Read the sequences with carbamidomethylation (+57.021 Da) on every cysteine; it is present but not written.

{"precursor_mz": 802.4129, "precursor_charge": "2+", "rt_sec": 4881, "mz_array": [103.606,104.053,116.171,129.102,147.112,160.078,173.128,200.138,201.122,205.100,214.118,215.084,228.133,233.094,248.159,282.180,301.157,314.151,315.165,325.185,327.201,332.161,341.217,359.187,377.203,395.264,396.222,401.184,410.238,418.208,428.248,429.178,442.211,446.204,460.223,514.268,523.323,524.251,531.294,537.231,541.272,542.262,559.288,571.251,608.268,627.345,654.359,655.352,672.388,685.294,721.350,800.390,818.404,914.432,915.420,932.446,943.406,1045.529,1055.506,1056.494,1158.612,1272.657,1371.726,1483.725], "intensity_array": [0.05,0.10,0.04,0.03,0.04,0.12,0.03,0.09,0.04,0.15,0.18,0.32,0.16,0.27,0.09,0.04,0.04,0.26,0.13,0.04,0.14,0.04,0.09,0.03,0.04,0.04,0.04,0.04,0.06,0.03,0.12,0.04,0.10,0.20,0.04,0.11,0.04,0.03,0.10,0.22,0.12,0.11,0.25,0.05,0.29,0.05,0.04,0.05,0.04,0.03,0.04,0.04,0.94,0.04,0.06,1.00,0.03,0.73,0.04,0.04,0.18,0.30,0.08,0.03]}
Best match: MTVNLINPIACETK
Est. probability: 0.99
Theoretical neutral mass: 1602.8109 Da; Mass error: +0.2 ppm; Intensity explained: 91%; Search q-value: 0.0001; Observed mass: 1602.811 Da
Peak annotations: y8 at 932.446, y7 at 818.404, y9 at 1045.529, b2-H2O at 215.084, y11 at 1272.657, y5 at 608.268, b2 at 233.094, b3-H2O at 314.151, b5 at 559.288, y4 at 537.231, b4 at 446.204, internal-VN at 214.118, y10 at 1158.612, internal-NL at 228.133, a2 at 205.100, internal-VNL at 327.201, internal-TVN at 315.165, internal-TVNL at 428.248, b5-H2O at 541.272, b5-NH3 at 542.262, y9-H2O++ at 514.268, internal-PIAC at 442.211, M immonium at 104.053, a5 at 531.294, internal-NLI at 341.217, internal-NL-CO at 200.138, y2 at 248.159, y12 at 1371.726, y8-NH3 at 915.420, internal-PIACE at 571.251, b6-NH3 at 655.352, internal-PIA at 282.180, y3 at 377.203, b4-NH3 at 429.178, y1 at 147.112, internal-NPIA at 396.222, y6 at 721.350, y8-H2O at 914.432, b3 at 332.161, internal-INP at 325.185, y7-H2O at 800.390, b6-H2O at 654.359, internal-TV at 201.122, internal-TV-CO at 173.128, y1-H2O at 129.102, y3-H2O at 359.187, a4 at 418.208

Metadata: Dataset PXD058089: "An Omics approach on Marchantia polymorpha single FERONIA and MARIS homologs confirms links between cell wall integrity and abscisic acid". Organism: Marchantia polymorpha. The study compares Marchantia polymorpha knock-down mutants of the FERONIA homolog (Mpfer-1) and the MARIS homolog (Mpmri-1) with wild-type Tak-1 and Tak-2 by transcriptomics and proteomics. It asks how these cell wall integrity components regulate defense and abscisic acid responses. Experimental condition: run type: fraction series; material: thallus with rhizoids; pooled conditions: Tak-1, Tak-2, Mpfer-1, Mpmri-1; extract: strong cation exchange fractionation; fraction: SCX fraction 6. Proteolysis was carried out with trypsin. MS instrument: Q Exactive Plus | fragmentation: HCD.